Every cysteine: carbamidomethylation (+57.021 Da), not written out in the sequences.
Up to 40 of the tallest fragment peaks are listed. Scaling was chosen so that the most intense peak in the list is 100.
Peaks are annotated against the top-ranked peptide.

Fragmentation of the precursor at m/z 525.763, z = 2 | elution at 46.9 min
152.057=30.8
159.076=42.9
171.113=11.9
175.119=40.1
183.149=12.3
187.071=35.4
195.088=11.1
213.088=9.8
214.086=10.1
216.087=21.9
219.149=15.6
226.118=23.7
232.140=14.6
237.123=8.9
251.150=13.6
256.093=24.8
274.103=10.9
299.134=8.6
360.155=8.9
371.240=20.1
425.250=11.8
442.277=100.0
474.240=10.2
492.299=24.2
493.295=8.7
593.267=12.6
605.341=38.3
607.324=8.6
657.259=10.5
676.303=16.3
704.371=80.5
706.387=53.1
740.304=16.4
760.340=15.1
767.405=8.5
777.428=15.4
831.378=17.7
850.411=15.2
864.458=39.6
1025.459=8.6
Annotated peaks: 175.119: y1, 232.140: y2, 442.277: y4, 605.341: y5, 706.387: y6, 777.428: y7, 864.458: y8, 187.071: b2, 274.103: b3, 425.250: y4-NH3, 256.093: b3-H2O, 159.076: a2, 171.113: internal-IG
Sequence: GESATYPIGR
Posterior probability: 99%
Modified residues: none
Elemental formula: C45H71N13O16
Calculated monoisotopic mass: 1049.5142 Da
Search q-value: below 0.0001
Protein: Fumarylacetoacetate hydrolase family protein (SPO3691, Q5LM73)
Position in protein: 18-27
Neutral mass: 1049.511 Da
Order taken from the database: G1-E2, P7-I8

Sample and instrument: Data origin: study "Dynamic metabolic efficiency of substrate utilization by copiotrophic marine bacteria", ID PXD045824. The study covers Alteromonas macleodii and Ruegeria pomeroyi DSS-3. Experimental condition: strain: DSS-3; material: cells; medium: glucose + acetate. Proteolytic enzyme: trypsin. These spectra were measured on Orbitrap Fusion.